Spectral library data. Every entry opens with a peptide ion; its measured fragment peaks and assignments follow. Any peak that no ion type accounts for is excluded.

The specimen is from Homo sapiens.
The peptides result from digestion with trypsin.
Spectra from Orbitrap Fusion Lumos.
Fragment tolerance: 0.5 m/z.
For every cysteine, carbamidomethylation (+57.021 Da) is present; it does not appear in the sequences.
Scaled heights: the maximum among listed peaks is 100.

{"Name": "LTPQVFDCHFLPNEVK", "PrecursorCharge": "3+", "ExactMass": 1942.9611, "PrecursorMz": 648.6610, "ions": [[110.08, 15.3, "imm. H"], [120.06, 18.4, "imm. F"], [129.07, 23.8, "y1-H2O"], [147.03, 27.0, "y1"], [187.09, 75.3, "a2"], [215.13, 45.2, "b2"], [246.13, 32.2, "y2"], [440.24, 18.1, "b4"], [572.31, 73.8, "y9(2+)"], [577.19, 67.1, "y14(3+)"], [586.25, 70.9, "y5"], [611.08, 14.3, "y15(3+)"], [630.27, 14.5, "y10(2+)"], [699.39, 28.4, "y6"], [703.41, 38.0, "y11(2+)"], [752.94, 79.0, "y12(2+)"], [807.51, 13.3, "y13-H2O(2+)"], [817.04, 27.7, "y13(2+)"], [846.38, 25.7, "y7"], [847.44, 16.4, "y7 13C"], [865.51, 100.0, "y14(2+)"]]}
Probability correct: 0.99